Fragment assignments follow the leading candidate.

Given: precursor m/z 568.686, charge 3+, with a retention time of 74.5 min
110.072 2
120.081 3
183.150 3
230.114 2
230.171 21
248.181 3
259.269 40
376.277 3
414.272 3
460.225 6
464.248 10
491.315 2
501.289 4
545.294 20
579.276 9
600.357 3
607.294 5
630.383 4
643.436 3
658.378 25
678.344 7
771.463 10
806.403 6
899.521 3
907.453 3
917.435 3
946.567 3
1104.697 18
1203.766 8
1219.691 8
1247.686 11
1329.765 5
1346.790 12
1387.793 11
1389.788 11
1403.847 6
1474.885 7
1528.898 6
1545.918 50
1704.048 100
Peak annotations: none
Assignment: not identified

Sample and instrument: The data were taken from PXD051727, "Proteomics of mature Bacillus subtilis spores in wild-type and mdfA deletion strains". Taxon: Bacillus subtilis PY79. Spores lysed in 8 M urea, reduced with TCEP, alkylated with chloroacetamide, digested with LysC and trypsin, C18 desalted, TMT10plex labelled, high-pH reversed-phase fractionated into 8 fractions; nano-UPLC C18 with Orbitrap Fusion Lumos HCD data-dependent acquisition. Enzymatic digestion was performed using trypsin.